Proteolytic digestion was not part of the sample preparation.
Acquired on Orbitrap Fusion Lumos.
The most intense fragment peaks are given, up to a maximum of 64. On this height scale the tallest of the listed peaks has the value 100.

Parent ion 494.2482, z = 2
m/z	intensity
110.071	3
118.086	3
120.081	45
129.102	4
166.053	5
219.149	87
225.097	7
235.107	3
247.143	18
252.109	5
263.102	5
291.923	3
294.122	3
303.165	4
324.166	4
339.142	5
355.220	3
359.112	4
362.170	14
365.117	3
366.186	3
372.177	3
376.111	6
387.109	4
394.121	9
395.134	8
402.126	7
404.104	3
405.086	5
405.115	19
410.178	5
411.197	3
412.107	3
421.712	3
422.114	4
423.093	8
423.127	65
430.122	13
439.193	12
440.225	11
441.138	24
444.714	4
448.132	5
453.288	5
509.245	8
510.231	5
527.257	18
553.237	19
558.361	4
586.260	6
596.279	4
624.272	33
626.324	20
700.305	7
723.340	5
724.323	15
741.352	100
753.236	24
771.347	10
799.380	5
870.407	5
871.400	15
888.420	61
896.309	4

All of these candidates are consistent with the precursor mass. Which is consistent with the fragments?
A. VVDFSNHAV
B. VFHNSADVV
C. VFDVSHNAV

Candidate C, VFDVSHNAV. Matched b and y ions stand at 7 for A, 7 for B and 12 for C.

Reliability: 99%
Identified fragments: {"y7": 741.35, "a2": 219.15, "y8": 888.42, "immonium F": 120.08, "y6": 626.32, "b2": 247.14, "y5": 527.26, "y7-NH3": 724.32, "y8-NH3": 871.40, "b3": 362.17, "internal-DVSH": 439.19, "y4": 440.23, "y5-H2O": 509.25, "internal-SH": 225.10, "internal-SHN": 339.14, "internal-SHNA": 410.18, "y5-NH3": 510.23, "b7": 799.38, "b8": 870.41, "y7-H2O": 723.34, "internal-HN": 252.11, "internal-FD": 263.10, "internal-VSH": 324.17, "y8^2": 444.71, "y3": 303.17, "internal-FD-CO": 235.11, "y1": 118.09, "immonium H": 110.07}